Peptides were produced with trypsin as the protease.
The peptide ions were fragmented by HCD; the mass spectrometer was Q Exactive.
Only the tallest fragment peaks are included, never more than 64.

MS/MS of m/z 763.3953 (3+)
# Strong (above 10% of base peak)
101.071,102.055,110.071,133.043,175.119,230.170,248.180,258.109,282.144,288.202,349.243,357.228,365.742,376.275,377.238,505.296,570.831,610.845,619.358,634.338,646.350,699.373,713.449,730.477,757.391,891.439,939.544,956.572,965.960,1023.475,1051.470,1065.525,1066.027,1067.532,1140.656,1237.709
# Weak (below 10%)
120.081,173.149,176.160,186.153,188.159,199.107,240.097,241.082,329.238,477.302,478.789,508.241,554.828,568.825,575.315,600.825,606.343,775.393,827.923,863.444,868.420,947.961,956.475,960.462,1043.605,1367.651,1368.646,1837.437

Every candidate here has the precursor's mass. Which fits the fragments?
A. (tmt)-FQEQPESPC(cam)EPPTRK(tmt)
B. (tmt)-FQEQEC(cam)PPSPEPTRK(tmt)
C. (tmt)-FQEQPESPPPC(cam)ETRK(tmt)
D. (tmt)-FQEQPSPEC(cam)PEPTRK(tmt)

B
Count the b and y ions that match: 10 for A, 18 for B, 6 for C and 10 for D.

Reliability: confident, 99%
Peak annotations: 230.170: whole tag, 619.358: y9^2+, 891.439: b5, 1051.470: b6, 365.742: y4^2+, 1237.709: y9, 377.238: b1, 634.338: b3, 1140.656: y8, 133.043: C(cam) immonium, 376.275: y1, 713.449: y4-NH3, 505.296: b2, 1023.475: a6, 956.572: y6, 699.373: y10^2+, 730.477: y4, 102.055: E immonium, 939.544: y6-NH3, 349.243: a1, 282.144: int. PPS, 357.228: y4-NH3^2+, 610.845: y9-NH3^2+, 757.391: prec-H2O^3+, 570.831: y8^2+, 258.109: int. QE, 101.071: Q immonium, 478.789: y6^2+, 827.923: y12^2+, 863.444: a5, 956.475: y14^2+, 1043.605: y7, 240.097: int. QE-H2O, 508.241: int. PPSPE, 199.107: int. PT, 606.343: a3, 477.302: a2, 120.081: F immonium